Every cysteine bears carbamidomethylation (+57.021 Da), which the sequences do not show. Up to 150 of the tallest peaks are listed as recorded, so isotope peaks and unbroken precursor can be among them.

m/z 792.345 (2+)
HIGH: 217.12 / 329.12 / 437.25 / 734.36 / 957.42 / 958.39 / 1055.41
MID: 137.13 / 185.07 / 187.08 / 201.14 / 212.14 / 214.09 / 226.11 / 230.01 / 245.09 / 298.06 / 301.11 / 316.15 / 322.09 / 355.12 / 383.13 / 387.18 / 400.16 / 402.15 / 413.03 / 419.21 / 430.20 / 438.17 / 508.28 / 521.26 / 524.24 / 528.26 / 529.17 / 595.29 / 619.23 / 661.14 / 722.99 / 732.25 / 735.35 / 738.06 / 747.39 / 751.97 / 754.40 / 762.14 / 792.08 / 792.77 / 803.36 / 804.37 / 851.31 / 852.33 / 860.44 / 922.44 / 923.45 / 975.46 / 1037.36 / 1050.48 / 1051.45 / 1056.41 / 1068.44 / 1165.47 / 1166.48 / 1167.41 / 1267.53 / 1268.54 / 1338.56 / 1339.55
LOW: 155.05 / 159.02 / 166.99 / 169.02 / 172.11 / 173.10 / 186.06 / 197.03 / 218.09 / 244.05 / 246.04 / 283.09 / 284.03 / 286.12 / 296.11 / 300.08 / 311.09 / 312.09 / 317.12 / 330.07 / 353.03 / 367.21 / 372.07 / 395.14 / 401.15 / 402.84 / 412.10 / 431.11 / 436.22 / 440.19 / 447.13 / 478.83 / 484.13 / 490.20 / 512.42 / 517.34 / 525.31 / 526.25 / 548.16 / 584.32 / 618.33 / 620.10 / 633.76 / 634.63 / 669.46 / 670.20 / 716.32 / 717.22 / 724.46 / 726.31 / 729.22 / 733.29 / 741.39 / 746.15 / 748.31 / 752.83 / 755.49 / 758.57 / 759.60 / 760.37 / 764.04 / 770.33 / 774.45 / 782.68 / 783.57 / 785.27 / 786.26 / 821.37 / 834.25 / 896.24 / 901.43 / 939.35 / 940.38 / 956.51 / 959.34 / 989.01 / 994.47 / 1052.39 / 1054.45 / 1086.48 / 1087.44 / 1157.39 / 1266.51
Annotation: 137.13 y1-H2O | 155.05 y1 | 197.03 b2-NH3 | 212.14 y2 | 214.09 b2 | 301.11 a3 | 311.09 b3-H2O | 312.09 b3-NH3 | 329.12 b3 | 372.07 a4 | 383.13 b4-NH3 | 400.16 b4 | 401.15 b4 13C | 419.21 y4-H2O | 437.25 y4 | 438.17 y4 13C | 490.20 y5-H2O | 508.28 y5 | 528.26 y10^2+ | 529.17 b5 | 716.32 y7-H2O | 734.36 y7 | 735.35 y7 13C | 803.36 y8-H3PO4 | 804.37 y8-H3PO4 13C | 860.44 y9-H3PO4 | 901.43 y8 | 957.42 y10-H3PO4 | 958.39 y9 | 959.34 y9 13C | 1055.41 y10 | 1056.41 y10 13C | 1086.48 y11-H3PO4
Leading candidate: VNDAEPGS[Phospho]PEAPQGK[Label:13C(6)15N(2)]
Estimated probability: 0.99
Competing matches: -
Theoretical neutral mass: 1582.6756 Da
Source protein: ATP-dependent RNA helicase DDX51 (DDX51, Q8N8A6)
Location: 76-90
Order taken from the database: V1-N2, P9-E10, P12-Q13

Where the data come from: The sample was taken from Homo sapiens. The instrument used was Orbitrap Fusion. Fragment m/z values are accurate only to about 0.5.